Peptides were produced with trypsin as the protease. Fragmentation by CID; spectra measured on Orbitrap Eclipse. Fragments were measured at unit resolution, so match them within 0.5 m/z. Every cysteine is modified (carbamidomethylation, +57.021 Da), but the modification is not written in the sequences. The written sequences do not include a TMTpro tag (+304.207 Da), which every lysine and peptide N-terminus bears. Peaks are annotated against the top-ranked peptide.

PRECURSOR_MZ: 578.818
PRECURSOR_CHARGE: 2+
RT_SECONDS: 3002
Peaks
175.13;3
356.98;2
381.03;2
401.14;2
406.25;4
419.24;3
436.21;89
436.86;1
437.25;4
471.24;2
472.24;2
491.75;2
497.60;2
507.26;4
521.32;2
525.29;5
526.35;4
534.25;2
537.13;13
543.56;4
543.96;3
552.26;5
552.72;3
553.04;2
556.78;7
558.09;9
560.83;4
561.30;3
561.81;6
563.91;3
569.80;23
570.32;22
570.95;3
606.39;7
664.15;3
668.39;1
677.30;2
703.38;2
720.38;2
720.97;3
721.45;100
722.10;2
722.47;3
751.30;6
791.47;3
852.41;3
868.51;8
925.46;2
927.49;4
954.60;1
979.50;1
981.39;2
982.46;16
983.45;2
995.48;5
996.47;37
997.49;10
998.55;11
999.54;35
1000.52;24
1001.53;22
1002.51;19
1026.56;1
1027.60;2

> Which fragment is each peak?
175.13	y1
406.25	b1
419.24	y3-NH3
436.21	y3
507.26	b2
534.25	y4-NH3
569.80	precursor-H2O(2+)
606.39	b3
703.38	b4-H2O
721.45	b4
751.30	y6
868.51	b5
982.46	b6
983.45	b6 13C

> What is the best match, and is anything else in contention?
TTVDFNR [confident, 99%]

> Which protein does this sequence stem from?
DUF1684 domain-containing protein (KY5_1626c, A0A291Q5C2), residues 238 to 244.

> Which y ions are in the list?
y1, y3 and y6.

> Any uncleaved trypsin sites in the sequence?
Zero.

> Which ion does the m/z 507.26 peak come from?
m/z 507.26 represents b2, namely the first 2 residues (TT), charge 1+.